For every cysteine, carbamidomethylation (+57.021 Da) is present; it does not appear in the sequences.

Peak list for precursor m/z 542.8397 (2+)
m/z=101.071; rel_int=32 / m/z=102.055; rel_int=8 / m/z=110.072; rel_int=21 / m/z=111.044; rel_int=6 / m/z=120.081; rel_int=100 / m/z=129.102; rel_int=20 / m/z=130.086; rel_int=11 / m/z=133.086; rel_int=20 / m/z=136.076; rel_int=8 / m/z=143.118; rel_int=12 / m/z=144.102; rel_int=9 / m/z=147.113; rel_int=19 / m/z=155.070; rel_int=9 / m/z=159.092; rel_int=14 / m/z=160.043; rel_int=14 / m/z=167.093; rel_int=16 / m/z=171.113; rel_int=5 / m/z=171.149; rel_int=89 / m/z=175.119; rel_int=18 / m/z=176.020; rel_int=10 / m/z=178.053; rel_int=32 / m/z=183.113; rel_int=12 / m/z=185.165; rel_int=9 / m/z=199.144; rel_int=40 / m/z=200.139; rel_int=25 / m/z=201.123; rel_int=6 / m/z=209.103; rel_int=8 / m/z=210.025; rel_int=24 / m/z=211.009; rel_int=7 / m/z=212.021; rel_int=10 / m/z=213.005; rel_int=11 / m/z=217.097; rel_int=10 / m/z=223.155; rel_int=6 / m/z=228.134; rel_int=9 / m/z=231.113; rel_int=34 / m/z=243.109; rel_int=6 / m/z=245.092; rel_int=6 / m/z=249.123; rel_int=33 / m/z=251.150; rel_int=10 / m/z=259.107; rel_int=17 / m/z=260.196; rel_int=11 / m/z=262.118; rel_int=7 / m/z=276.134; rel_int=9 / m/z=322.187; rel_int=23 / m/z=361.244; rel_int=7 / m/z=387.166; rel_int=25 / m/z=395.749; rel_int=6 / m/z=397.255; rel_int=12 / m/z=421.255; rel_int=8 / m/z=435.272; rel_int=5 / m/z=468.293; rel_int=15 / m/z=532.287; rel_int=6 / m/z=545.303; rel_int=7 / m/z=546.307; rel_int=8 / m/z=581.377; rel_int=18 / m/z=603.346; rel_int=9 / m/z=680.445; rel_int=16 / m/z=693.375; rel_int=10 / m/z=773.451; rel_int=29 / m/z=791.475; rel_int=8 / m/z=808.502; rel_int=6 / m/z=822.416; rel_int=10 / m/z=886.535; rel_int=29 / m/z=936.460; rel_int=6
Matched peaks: 147.113 -> y1 +K | 260.196 -> y2 +I | 361.244 -> y3 +T | 603.346 -> y5 +NQ | 773.451 -> y7 +GL | 886.535 -> y8 +L | 199.144 -> b2 +VV | 129.102 -> y1-H2O | 130.086 -> y1-NH3 | 171.149 -> a2 | 101.071 -> Imm-Q
ID: VVLGLNQTIK
Chance of being right: 99%
Alternatives: none
Modified residues: none
Theoretical neutral mass: 1083.6652 Da
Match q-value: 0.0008
Protein: Large ribosomal subunit protein eL30 (BOX15_Mlig031765g3, A0A267H548)
Measured neutral mass: 1083.665 Da

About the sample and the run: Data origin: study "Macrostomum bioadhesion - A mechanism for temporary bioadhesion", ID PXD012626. Source organism: Macrostomum lignano. Conditions of this sample: strain: DV1; material: adhesive footprints. The enzyme used for digestion was trypsin. Instrument used: Q Exactive. Fragmentation used: HCD.